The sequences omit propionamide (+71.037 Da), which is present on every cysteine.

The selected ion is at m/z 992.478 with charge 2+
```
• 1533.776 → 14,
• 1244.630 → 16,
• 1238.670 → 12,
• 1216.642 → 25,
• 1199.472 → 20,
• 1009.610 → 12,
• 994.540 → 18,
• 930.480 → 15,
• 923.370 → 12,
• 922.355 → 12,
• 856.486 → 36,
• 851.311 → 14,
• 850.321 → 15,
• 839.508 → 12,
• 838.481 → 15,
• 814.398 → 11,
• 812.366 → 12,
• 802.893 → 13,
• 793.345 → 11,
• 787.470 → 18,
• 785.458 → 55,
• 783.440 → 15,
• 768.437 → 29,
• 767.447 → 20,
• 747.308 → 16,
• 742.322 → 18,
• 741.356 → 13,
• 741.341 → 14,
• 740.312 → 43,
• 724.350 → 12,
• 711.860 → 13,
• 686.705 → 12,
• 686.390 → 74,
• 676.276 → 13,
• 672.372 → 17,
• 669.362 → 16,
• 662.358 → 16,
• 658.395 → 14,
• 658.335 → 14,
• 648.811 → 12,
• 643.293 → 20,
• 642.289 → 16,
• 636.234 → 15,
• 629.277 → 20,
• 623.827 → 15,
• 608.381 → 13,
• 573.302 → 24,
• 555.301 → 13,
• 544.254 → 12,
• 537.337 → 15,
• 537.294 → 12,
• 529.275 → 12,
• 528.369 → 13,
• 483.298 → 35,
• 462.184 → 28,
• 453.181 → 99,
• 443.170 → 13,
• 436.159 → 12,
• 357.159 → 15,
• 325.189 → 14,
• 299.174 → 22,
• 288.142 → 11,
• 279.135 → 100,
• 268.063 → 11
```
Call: TFPNLLVACDVCLCPY
Probability correct: 90%
Also possible: n/a
Modified residues: only the fixed ones; Formula: C89H138N20O25S3; Calculated mass: 1982.9304 Da; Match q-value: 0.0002; Organism: Homo sapiens; Measured neutral mass: 1982.941 Da; Residues whose order the peaks leave open: T1-L5, C9-V11, C12-L13, P15-Y16
Annotation: 279.14 y2 | 453.18 y3 | 686.39 b6 | 785.46 b7 | 740.31 y5 | 856.49 b8 | 768.44 b7-NH3 | 462.18 CLC internal | 1216.64 a11 | 573.30 b5 | 1199.47 y9 | 767.45 b7-H2O | 669.36 b6-NH3 | 1244.63 b11 | 537.34 PNLLV internal | 838.48 b8-H2O | 658.40 a6 | 325.19 PNL internal | 555.30 b5-H2O | 608.38 PNLLVA internal

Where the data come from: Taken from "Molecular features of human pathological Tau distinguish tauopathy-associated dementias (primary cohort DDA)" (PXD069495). The origin of the sample is Homo sapiens. Sample details: material: cerebral cortex; clinical group: Alzheimer disease; extract: sarkosyl-insoluble fraction. Peptides were produced with trypsin as the protease. Spectra from timsTOF Pro.